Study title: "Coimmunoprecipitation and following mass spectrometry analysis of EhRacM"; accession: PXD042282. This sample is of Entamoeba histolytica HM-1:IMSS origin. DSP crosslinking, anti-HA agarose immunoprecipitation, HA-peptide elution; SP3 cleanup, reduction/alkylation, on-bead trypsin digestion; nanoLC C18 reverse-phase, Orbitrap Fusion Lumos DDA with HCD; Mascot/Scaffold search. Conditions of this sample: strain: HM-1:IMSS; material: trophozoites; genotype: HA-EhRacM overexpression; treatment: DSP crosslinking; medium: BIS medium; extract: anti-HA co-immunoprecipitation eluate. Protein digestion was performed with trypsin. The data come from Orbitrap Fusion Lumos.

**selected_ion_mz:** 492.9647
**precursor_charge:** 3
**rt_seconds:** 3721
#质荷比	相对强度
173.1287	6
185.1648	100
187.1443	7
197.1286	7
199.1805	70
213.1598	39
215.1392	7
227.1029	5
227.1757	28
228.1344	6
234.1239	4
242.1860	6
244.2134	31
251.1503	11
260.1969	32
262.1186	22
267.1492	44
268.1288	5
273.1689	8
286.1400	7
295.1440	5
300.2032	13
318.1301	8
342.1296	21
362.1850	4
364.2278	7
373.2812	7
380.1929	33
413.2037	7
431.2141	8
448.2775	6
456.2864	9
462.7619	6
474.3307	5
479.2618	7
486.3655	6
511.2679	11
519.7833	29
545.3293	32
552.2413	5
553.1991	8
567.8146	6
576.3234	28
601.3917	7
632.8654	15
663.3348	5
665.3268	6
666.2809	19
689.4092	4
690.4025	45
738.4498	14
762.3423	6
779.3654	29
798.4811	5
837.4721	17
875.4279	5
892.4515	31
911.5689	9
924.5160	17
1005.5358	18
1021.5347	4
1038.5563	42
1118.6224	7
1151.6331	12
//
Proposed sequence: VLIINGEHDIIIK
Probability: 0.99
Could also be: none close
Mods: none; Chemical formula: C68H117N17O19; Precursor error: +0.7 ppm; Bonds covered: 10 of 12; Organism: Entamoeba histolytica; Precursor neutral mass: 1475.872 Da; Stretches of unproven order: G6-E7, I12-K13
Annotation: a2 = 185.16, y3²⁺ = 187.14, b2 = 213.16, y2-H2O = 242.19, y2 = 260.20, y3 = 373.28, y8²⁺ = 462.76, internal-HDII = 479.26, y4 = 486.37, y9-NH3²⁺ = 511.27, y9²⁺ = 519.78, y10-NH3²⁺ = 567.81, y10²⁺ = 576.32, y5 = 601.39, y11²⁺ = 632.87, y12²⁺ = 689.41, y6 = 738.45, y8 = 924.52, y9-NH3 = 1021.53, y9 = 1038.56, y10 = 1151.63